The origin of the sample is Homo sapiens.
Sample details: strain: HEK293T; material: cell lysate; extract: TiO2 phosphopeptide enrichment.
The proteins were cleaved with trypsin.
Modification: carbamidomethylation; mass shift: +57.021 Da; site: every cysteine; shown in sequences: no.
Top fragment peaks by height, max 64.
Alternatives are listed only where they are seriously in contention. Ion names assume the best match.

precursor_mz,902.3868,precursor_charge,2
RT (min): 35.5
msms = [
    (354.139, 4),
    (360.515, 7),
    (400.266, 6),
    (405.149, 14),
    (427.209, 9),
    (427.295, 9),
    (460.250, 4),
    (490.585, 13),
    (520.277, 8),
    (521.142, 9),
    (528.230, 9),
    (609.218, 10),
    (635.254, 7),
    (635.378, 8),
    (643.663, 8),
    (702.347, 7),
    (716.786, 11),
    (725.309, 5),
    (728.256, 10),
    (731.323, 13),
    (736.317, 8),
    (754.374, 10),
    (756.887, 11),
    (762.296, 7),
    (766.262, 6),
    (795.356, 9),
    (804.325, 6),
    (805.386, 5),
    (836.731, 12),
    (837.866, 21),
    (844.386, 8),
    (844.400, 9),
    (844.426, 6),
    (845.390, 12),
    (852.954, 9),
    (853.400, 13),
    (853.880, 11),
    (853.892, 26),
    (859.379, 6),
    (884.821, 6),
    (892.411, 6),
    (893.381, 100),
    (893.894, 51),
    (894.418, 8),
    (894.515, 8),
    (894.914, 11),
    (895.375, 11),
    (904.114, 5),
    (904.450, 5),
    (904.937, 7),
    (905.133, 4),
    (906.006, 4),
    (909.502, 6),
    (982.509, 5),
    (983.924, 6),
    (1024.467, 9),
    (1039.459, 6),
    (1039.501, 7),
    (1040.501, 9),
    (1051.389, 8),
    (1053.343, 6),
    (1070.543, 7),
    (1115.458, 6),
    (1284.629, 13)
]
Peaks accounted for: 520.277 = y5, 754.374 = y7 +SF, 1039.501 = y10 +GLD, 837.866 = y15(2+), 354.139 = b3 +ESH, 521.142 = b4 +S(ph), 1039.459 = b10-H3PO4, 853.400 = parent-H3PO4(2+), 893.381 = parent-H2O(2+)
ID: ESHS(ph)PFGLDSFNSTAK
ID confidence: probable
Next best: n/a
Monoisotopic mass: 1802.7513 Da
Mass error: +4.3 ppm
Explained intensity: 26%
Protein: Lysine-specific demethylase 3B (KDM3B, Q7LBC6)
Position in protein: 1250-1265
Order not fixed by the main ion series: S2-H3, P5-F6, G7-D9, S10-F11, N12-K16